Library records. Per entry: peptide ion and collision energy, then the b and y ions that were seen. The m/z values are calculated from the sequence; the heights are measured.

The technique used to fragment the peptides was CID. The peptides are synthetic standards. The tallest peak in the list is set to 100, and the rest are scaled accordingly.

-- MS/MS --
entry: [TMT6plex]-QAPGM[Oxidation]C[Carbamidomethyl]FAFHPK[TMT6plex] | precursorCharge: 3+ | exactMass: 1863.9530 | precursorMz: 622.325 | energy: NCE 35
mz        abundance Annotation
=============================
237.168   1.0       y2²⁺
305.697   6.0       y3²⁺
358.229   4.0       b1
376.276   12.0      y1
379.232   3.0       y4²⁺
414.750   3.0       y5²⁺
429.266   11.0      b2
473.328   100.0     y2
488.284   2.0       y6²⁺
526.319   2.0       b3
568.300   4.0       y7²⁺
583.340   3.0       b4
610.387   14.0      y3
641.817   2.0       y8²⁺
670.328   1.0       y9²⁺
696.823   38.0      b10²⁺
718.854   5.0       y10²⁺
730.376   5.0       b5
745.350   3.0       b11²⁺
754.373   4.0       y11²⁺
757.456   7.0       y4
828.493   5.0       y5
890.406   5.0       b6
975.561   1.0       y6
1037.475  2.0       b7
1108.512  7.0       b8
1255.580  10.0      b9

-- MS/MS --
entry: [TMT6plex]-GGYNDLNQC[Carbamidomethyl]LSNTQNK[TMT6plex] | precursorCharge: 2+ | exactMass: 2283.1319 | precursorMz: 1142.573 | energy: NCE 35
mz        abundance Annotation
=============================
344.213   1.0       b2
376.276   6.0       y1
490.319   10.0      y2
507.276   6.0       b3
618.377   9.0       y3
621.319   13.0      b4
718.362   3.0       y10²⁺
719.425   18.0      y4
736.346   100.0     b5
832.417   2.0       y12²⁺
833.468   15.0      y5
849.430   14.0      b6
920.500   38.0      y6
963.473   27.0      b7
1033.584  16.0      y7
1091.532  24.0      b8
1193.615  22.0      y8
1251.562  14.0      b9
1321.673  14.0      y9
1364.647  17.0      b10
1435.716  20.0      y10
1451.679  7.0       b11
1548.800  52.0      y11
1565.722  9.0       b12
1663.827  6.0       y12
1666.769  5.0       b13
1777.870  6.0       y13
1794.828  5.0       b14
1908.871  6.0       b15
1997.955  2.0       y15

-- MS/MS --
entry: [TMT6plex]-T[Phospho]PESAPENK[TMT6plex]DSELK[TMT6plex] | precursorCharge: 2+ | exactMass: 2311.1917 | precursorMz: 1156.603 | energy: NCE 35
mz        abundance Annotation
=============================
376.276   4.0       y1
411.184   13.0      b1
489.360   8.0       y2
618.402   2.0       y3
637.280   7.0       b3
646.385   2.0       y7²⁺
705.434   37.0      y4
724.312   1.0       b4
759.432   4.0       y9²⁺
795.349   4.0       b5
820.461   3.0       y5
838.467   7.0       y11²⁺
912.427   1.0       b12²⁺
951.515   100.0     y13²⁺
968.969   4.0       b13²⁺
1021.444  18.0      b7
1135.487  2.0       b8
1177.719  3.0       y6
1291.762  9.0       y7
1492.745  3.0       b9
1517.858  23.0      y9
1588.895  7.0       y10
1607.772  15.0      b10
1675.927  7.0       y11
1823.846  1.0       b12
1902.022  32.0      y13
1936.931  3.0       b13

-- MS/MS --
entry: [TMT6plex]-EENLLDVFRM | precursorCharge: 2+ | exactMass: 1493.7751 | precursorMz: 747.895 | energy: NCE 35
mz        abundance Annotation
=============================
359.213   7.0       b1
453.228   3.0       y3
488.255   9.0       b2
552.296   76.0      y4
602.298   9.0       b3
667.323   6.0       y5
673.369   30.0      b9²⁺
715.382   33.0      b4
780.407   4.0       y6
828.466   10.0      b5
893.491   3.0       y7
943.493   100.0     b6
1007.534  9.0       y8
1042.562  13.0      b7
1136.577  6.0       y9
1189.630  5.0       b8

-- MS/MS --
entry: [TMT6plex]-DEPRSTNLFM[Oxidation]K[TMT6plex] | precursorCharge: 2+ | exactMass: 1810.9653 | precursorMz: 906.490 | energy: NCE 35
mz        abundance Annotation
=============================
345.197   11.0      b1
376.276   6.0       y1
474.240   11.0      b2
523.311   3.0       y2
645.338   1.0       b9²⁺
670.380   100.0     y3
727.394   4.0       b4
734.395   84.0      y10²⁺
783.464   4.0       y4
814.426   1.0       b5
998.554   1.0       y6
1029.516  2.0       b7
1085.586  2.0       y7
1142.600  2.0       b8
1289.669  4.0       b9
1338.740  13.0      y9
1436.704  4.0       b10
1467.783  6.0       y10

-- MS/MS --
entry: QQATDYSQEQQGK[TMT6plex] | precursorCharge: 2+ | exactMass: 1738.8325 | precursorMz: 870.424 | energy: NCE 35
mz        abundance Annotation
=============================
257.124   1.0       b2
328.162   4.2       b3
376.276   16.7      y1
429.209   5.2       b4
433.297   65.6      y2
473.761   5.2       y6²⁺
517.277   5.2       y7²⁺
544.236   14.6      b5
561.356   46.9      y3
598.809   11.5      y8²⁺
656.323   6.2       y9²⁺
689.414   67.7      y4
707.299   28.1      b6
742.365   22.9      y11²⁺
794.332   4.2       b7
806.394   37.5      y12²⁺
818.457   69.8      y5
922.390   2.1       b8
946.516   30.2      y6
1033.548  100.0     y7
1051.433  8.3       b9
1179.491  9.4       b10
1196.611  41.7      y8
1307.550  6.2       b11
1311.638  18.8      y9
1364.571  2.1       b12
1412.686  10.4      y10
1483.723  11.5      y11

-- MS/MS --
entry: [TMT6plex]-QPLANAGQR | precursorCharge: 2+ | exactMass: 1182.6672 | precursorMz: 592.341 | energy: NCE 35
mz        abundance Annotation
=============================
175.119   2.0       y1
358.229   60.0      b1
431.236   2.0       y4
455.282   1.0       b2
545.279   3.0       y5
568.366   10.0      b3
616.316   4.0       y6
639.403   6.0       b4
729.400   2.0       y7
753.446   6.0       b5
824.483   5.0       b6
826.453   100.0     y8
881.504   5.0       b7
1009.563  7.0       b8

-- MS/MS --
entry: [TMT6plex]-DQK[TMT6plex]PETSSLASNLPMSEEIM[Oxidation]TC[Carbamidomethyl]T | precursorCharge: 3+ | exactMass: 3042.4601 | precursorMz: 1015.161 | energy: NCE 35
mz        abundance Annotation
=============================
345.197   2.0       b1
381.144   1.0       y3
415.760   3.0       b3²⁺
528.179   1.0       y4
528.808   2.0       b5²⁺
622.848   2.0       b7²⁺
666.364   3.0       b8²⁺
722.906   13.0      b9²⁺
758.425   25.0      b10²⁺
770.306   1.0       y6
801.941   7.0       b11²⁺
830.514   1.0       b3
858.962   27.0      b12²⁺
899.349   7.0       y7
915.504   100.0     b13²⁺
927.566   3.0       b4
964.030   5.0       b14²⁺
986.381   8.0       y8
1029.551  7.0       b15²⁺
1073.067  4.0       b16²⁺
1137.588  10.0      b17²⁺
1202.109  10.0      b18²⁺
1214.474  25.0      y10
1258.651  26.0      b19²⁺
1286.113  2.0       y21²⁺
1327.558  6.0       y11
1332.169  14.0      b20²⁺
1350.142  2.0       y22²⁺
1382.693  8.0       b21²⁺
1441.601  1.0       y12
1444.805  4.0       b9
1528.633  5.0       y13
1599.670  2.0       y14

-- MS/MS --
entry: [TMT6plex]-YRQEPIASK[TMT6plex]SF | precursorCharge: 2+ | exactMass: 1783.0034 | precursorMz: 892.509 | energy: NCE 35
mz        abundance Annotation
=============================
393.234   6.0       b1
549.335   12.0      b2
587.825   2.0       b8²⁺
610.376   10.0      y3
677.393   14.0      b3
696.396   5.0       y10²⁺
697.408   29.0      y4
766.453   36.0      b9²⁺
768.445   26.0      y5
806.436   77.0      b4
809.969   52.0      b10²⁺
881.529   2.0       y6
903.489   1.0       b5
978.582   100.0     y7
1016.573  14.0      b6
1087.610  17.0      b7
1107.625  10.0      y8
1174.642  7.0       b8
1235.683  13.0      y9
1391.784  3.0       y10

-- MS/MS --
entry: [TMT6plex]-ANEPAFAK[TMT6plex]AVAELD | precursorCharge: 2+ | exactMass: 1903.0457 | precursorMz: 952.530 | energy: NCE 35
mz        abundance Annotation
=============================
376.171   2.0       y3
415.250   6.0       b2
544.293   19.0      b3
546.277   1.0       y5
617.314   1.0       y6
632.361   2.0       y10²⁺
641.346   3.0       b4
644.377   23.0      b8²⁺
679.895   33.0      b9²⁺
680.887   4.0       y11²⁺
712.383   4.0       b5
729.429   31.0      b10²⁺
745.409   2.0       y12²⁺
764.948   24.0      b11²⁺
802.430   3.0       y13²⁺
829.469   100.0     b12²⁺
859.451   8.0       b6
886.011   55.0      b13²⁺
930.488   27.0      b7
974.572   4.0       y7
1045.609  4.0       y8
1192.677  2.0       y9
1263.715  1.0       y10
1287.746  1.0       b8
1358.783  4.0       b9
1360.767  12.0      y11
1489.810  1.0       y12
1603.853  2.0       y13

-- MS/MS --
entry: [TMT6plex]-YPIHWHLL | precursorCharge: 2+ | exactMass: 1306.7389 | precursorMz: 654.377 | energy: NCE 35
mz        abundance Annotation
=============================
370.718   5.0       b4²⁺
382.245   9.0       y3
393.234   5.0       b1
463.758   8.0       b5²⁺
532.287   100.0     b6²⁺
568.324   7.0       y4
588.829   73.0      b7²⁺
603.370   11.0      b3
705.383   3.0       y5
740.429   21.0      b4
915.520   5.0       y7
926.509   25.0      b5